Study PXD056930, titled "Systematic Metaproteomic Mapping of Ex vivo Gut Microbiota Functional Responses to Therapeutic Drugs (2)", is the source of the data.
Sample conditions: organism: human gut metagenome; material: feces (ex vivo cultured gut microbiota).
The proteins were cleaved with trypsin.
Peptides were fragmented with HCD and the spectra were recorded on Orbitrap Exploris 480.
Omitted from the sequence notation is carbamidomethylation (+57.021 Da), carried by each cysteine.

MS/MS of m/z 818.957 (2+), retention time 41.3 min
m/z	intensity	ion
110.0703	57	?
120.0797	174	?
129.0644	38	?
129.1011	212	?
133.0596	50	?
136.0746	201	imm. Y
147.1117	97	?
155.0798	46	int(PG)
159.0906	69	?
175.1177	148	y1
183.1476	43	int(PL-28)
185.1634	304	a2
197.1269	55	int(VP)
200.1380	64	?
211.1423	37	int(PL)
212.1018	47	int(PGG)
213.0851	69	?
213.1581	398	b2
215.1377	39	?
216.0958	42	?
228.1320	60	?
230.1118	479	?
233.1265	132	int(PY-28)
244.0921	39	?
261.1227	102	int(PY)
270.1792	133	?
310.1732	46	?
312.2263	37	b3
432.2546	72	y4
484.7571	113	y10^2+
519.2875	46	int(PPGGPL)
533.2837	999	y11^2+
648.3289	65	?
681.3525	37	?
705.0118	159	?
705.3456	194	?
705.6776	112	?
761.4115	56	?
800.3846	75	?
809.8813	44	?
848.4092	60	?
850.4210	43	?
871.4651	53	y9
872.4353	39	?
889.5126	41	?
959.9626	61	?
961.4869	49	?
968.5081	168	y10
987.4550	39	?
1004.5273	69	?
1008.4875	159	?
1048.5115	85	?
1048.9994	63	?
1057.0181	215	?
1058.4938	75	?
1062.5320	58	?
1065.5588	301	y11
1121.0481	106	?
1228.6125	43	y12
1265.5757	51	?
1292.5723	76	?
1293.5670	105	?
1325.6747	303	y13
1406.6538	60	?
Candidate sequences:
- IVVPYPPGGPLDVSAR (confident, 99%)
Mods: none; Calculated monoisotopic mass: 1635.8984 Da; Explained intensity: 49%; Cleavages seen: 8 of 15; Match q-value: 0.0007; Stretches of unproven order: I1-V2, G8-D12, V13-A15